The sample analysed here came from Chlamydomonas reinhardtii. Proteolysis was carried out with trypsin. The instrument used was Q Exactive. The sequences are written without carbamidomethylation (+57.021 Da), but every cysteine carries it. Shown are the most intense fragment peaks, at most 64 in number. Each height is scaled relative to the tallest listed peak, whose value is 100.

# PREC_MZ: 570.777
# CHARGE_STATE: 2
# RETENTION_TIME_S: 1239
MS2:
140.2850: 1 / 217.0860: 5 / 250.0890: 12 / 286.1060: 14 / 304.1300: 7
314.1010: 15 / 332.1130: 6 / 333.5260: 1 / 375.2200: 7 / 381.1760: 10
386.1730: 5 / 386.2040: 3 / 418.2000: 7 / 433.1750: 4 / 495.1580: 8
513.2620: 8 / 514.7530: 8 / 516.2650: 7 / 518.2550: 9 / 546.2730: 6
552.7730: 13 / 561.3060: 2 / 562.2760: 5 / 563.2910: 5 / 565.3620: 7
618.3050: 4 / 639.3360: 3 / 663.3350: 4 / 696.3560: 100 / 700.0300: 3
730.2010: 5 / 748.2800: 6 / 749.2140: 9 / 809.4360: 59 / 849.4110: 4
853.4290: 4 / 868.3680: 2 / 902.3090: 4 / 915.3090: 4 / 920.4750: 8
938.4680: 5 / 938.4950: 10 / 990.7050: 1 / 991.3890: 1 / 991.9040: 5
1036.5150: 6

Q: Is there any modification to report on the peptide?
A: None to report.

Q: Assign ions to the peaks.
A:
y3 375.2200
y5 639.3360
y6 696.3560
y7 809.4360
y8 938.4950
y9^2+ 513.2620
b3 332.1130
y8-18 920.4750
b3-18 314.1010

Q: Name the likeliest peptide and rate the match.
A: DSEIGTYVEK [99%]

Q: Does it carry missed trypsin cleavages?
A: No, none.

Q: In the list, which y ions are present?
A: y3, y5, y6, y7, y8 and y9.